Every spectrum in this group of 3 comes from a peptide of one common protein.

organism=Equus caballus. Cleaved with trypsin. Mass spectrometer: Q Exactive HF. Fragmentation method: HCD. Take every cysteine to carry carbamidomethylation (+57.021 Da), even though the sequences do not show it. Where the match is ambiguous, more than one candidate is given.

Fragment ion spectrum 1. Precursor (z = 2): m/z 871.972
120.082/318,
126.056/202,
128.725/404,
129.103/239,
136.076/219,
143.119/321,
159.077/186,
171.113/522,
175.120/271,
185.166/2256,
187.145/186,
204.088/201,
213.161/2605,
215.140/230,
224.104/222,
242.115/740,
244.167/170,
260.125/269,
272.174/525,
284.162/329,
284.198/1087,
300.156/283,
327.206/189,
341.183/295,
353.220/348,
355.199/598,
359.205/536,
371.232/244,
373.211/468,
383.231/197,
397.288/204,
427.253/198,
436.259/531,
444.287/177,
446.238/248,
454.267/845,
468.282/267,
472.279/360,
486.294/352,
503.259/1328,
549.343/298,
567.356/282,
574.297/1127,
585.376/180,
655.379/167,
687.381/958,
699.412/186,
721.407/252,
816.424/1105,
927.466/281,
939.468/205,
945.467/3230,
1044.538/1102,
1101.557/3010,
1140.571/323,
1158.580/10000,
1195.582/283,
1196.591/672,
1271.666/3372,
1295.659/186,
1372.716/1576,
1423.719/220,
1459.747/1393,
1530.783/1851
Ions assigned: 175.120 -> y(1) +R, 272.174 -> y(2) +P, 359.205 -> y(3) +S, 446.238 -> y(4) +S, 503.259 -> y(5) +G, 574.297 -> y(6) +A, 687.381 -> y(7) +L, 816.424 -> y(8) +E, 945.467 -> y(9) +E, 1044.538 -> y(10) +V, 1101.557 -> y(11) +G, 1158.580 -> y(12) +G, 1271.666 -> y(13) +L, 1372.716 -> y(14) +T, 1459.747 -> y(15) +S, 1530.783 -> y(16) +A, 213.161 -> b(2) +LV, 284.198 -> b(3) +A, 371.232 -> b(4) +S, 472.279 -> b(5) +T, 699.412 -> b(8) +LGG, 927.466 -> y(9)-H2O, 1140.571 -> y(12)-H2O, 353.220 -> b(4)-H2O, 454.267 -> b(5)-H2O, 567.356 -> b(6)-H2O, 185.166 -> a(2), 444.287 -> a(5), 143.119 -> int. VA-CO, 159.077 -> int. AS, 171.113 -> int. VA, 187.145 -> int. TL-CO, 215.140 -> int. TL, 242.115 -> int. AST-H2O, 260.125 -> int. AST, 327.206 -> int. LGGV, 373.211 -> int. ASTL
Best hit: LVASTLGGVEELAGSSPR
Posterior probability: 0.99

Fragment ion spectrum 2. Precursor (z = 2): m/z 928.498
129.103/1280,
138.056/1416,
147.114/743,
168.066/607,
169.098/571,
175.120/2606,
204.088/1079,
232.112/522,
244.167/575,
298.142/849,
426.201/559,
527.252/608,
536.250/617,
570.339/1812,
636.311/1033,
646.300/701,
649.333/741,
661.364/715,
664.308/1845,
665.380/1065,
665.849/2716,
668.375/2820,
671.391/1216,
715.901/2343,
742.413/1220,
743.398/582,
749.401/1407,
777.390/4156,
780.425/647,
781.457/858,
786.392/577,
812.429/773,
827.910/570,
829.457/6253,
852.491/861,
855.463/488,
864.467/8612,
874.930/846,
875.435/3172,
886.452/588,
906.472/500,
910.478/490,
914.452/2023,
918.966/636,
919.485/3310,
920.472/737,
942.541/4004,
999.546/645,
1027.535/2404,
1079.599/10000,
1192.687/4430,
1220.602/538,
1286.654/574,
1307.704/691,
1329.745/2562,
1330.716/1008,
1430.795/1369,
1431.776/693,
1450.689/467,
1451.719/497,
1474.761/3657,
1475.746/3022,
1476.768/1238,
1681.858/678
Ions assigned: 175.120 -> y(1) +R, 570.339 -> y(5), 671.391 -> y(6) +T, 829.457 -> y(8) +SA, 942.541 -> y(9) +I, 1079.599 -> y(10) +H, 1192.687 -> y(11) +L, 1329.745 -> y(12) +H, 665.380 -> y(12)++, 1430.795 -> y(13) +T, 715.901 -> y(13)++, 780.425 -> y(14)++ +E, 864.467 -> y(16)++ +PA, 426.201 -> b(5), 527.252 -> b(6) +T, 664.308 -> b(7) +H, 777.390 -> b(8) +L, 914.452 -> b(9) +H, 1027.535 -> b(10) +I, 1286.654 -> b(13) +SAT, 812.429 -> y(8)-NH3, 855.463 -> y(16)-H2O++, 646.300 -> b(7)-H2O, 636.311 -> a(7), 749.401 -> a(8), 886.452 -> a(9), 999.546 -> a(10), 919.485 -> precursor-H2O++, 169.098 -> int. AP, 298.142 -> int. PAE, 536.250 -> int. PAETH, 649.333 -> int. PAETHL
Best hit: GAPAETHLHISATPNALR
Posterior probability: 0.99

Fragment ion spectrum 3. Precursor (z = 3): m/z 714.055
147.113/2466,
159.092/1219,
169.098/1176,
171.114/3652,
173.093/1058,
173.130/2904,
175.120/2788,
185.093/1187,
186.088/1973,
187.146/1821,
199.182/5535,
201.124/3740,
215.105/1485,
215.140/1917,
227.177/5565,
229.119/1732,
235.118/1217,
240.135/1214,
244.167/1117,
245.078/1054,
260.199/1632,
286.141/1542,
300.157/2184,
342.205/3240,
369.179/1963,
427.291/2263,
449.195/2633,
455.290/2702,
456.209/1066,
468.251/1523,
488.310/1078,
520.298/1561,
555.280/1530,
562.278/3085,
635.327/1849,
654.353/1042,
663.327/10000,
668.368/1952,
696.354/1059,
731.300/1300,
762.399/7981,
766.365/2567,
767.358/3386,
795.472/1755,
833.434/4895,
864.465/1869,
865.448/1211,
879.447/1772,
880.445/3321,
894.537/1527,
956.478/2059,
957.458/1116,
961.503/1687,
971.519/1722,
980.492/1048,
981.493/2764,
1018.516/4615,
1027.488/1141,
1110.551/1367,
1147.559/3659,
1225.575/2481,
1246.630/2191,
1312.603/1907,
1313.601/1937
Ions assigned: 175.120 -> y(1) +R, 449.195 -> y(3) +NC, 562.278 -> y(4) +L, 663.327 -> y(5) +T, 762.399 -> y(6) +V, 833.434 -> y(7) +A, 961.503 -> y(8) +Q, 1018.516 -> y(9) +G, 1147.559 -> y(10) +E, 1246.630 -> y(11) +V, 227.177 -> b(2) +LL, 427.291 -> b(4) +IS, 795.472 -> b(8), 894.537 -> b(9) +V, 199.182 -> a(2), 169.098 -> int. PA, 171.114 -> int. AV, 185.093 -> int. SP, 186.088 -> int. GQ, 187.146 -> int. TL-CO, 215.140 -> int. TL, 229.119 -> int. EV, 240.135 -> int. PAA, 286.141 -> int. VEG, 300.157 -> int. AEV, 369.179 -> int. PAAE, 468.251 -> int. PAAEV
Best hit: LLISPAAEVVEGQAVTLNCR
Posterior probability: 0.99
Looks chimeric with: LSDETLMDIMTR, 2+, precursor 712.84. Ions: 201.124 -> b(2), 520.298 -> y(4), 635.327 -> y(5), 766.365 -> y(6), 879.447 -> y(7), 980.492 -> y(8)

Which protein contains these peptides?
Sialoadhesin (SIGLEC1, F7CN95).